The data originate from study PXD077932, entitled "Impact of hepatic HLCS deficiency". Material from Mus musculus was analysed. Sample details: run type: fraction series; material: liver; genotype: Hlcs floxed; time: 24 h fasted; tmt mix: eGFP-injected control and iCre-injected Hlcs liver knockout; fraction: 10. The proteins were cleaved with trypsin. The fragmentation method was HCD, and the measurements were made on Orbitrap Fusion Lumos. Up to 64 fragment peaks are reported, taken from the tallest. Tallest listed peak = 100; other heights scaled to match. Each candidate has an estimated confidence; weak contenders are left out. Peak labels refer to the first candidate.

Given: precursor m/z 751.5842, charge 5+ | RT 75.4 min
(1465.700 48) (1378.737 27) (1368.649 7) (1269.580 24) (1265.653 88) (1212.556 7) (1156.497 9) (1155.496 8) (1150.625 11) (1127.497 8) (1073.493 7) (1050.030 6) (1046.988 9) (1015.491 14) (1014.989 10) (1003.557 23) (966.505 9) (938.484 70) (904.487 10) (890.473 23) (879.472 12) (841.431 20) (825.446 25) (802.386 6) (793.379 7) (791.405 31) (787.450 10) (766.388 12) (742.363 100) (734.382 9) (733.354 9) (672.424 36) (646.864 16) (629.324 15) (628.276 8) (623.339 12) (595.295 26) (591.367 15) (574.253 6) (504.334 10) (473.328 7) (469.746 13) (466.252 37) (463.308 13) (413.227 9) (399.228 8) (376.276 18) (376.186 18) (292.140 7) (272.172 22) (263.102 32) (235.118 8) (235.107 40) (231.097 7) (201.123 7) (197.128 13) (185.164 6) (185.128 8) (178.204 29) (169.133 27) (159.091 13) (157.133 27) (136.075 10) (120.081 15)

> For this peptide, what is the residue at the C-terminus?
R (arginine).

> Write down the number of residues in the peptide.
Number of residues: 35.

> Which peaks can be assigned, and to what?
- 272.17: y2 +PR
- 466.25: y4 +GH
- 595.30: y5 +E
- 742.36: y6 +F
- 841.43: y7 +V
- 938.48: y8 +P
- 469.75: y8^2
- 1212.56: y11 +GGC[Carbamidomethyl]
- 1269.58: y12 +G
- 1368.65: y13 +V
- 1465.70: y14 +P
- 733.35: y14^2
- 1046.99: y19^2
- 263.10: b2 +DF
- 376.19: b3 +L
- 629.32: b6 +VGP
- 766.39: b7 +H
- 879.47: b8 +I
- 966.51: b9 +S
- 1150.63: b11 +LA
- 1265.65: b12 +D
- 1378.74: b13 +L
- 1014.99: y19-64^2
- 235.11: a2
- 157.13: int. LA-28
- 169.13: int. PV-28
- 185.13: int. LA
- 197.13: int. PV
- 201.12: int. IS
- 231.10: int. TE
- 235.12: int. PH
- 292.14: int. GPH
- 120.08: Imm-F
- 1015.49: y19-64^2 iso1

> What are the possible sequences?
1. DFLVGPHISLADLVAITELM[Oxidation]HPVGGGC[Carbamidomethyl]PVFEGHPR	95%

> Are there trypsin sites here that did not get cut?
None.

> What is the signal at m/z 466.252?
Ion y4 is the peak at m/z 466.252: the last 4 residues (GHPR), charge 1+.

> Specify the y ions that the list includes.
y2, y4, y5, y6, y7, y8, y11, y12, y13, y14 and y19.